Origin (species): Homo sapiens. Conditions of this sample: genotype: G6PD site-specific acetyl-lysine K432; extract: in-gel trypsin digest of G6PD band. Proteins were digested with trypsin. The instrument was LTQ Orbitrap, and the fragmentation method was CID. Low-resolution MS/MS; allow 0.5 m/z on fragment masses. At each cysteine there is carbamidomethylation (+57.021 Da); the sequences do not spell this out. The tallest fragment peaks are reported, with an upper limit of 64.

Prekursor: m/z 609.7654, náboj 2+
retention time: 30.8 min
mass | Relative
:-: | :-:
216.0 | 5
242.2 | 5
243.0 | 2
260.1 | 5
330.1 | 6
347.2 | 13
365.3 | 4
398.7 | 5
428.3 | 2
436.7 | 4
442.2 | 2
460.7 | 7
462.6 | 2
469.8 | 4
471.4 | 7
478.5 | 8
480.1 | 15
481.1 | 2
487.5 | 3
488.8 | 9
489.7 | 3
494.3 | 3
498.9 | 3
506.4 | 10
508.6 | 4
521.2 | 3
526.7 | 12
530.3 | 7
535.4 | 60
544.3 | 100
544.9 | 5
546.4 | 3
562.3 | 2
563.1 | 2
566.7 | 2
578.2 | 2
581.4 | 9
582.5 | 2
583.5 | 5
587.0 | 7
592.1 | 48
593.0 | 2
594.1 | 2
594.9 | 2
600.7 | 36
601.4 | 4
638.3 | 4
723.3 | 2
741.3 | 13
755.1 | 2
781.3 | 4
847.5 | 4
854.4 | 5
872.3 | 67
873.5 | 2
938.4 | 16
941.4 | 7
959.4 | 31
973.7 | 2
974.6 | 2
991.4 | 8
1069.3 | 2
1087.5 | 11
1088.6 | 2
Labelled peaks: y(2)-H2O (242.2); y(2) (260.1); y(3)-NH3 (330.1); y(3) or b(3)-H2O (347.2); b(3) (365.3); b(4) (494.3); b(9)-H2O^2+ (535.4); b(9)^2+ (544.3); b(5) (581.4); b(5) iso1 (582.5); prec-H2O^2+ (600.7); y(5) (638.3); b(6)-H2O (723.3); b(6) (741.3); b(7) (872.3); b(7) iso1 (873.5); b(8)-H2O (941.4); b(8) (959.4); y(8) (991.4); b(9) (1087.5); b(9) iso1 (1088.6)
Possible peptides:
- NIHESCMSQI, probability 99%
PTMs: only the fixed ones
Calculated monoisotopic mass: 1217.5169 Da
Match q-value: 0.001
Protein match: Glucose-6-phosphate 1-dehydrogenase (G6PD, P11413)
Measured neutral mass: 1217.516 Da
Stretches of unproven order: N1-I2